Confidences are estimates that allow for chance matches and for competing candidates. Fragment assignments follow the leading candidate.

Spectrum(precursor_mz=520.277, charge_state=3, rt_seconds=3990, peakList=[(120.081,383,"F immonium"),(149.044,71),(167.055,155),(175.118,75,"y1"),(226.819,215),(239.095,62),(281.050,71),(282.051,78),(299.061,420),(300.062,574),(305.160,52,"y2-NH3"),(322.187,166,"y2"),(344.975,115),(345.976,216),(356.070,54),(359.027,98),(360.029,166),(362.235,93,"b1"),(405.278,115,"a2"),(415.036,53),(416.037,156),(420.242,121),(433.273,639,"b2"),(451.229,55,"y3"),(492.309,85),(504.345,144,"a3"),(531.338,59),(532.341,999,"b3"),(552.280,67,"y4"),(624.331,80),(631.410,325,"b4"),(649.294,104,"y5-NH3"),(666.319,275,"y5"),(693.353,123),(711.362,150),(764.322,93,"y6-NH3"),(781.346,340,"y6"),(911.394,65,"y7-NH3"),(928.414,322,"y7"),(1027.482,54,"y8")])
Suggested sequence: (tmtpro)-GAVVFDNTEFR (0.99)
Mods: a TMTpro tag on the N-terminus; Molecular formula: C64[13C]7H108N16[15N]2O21; Bonds covered: 10 of 10

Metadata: Digestion: trypsin. For these measurements the instrument was Orbitrap Fusion Lumos.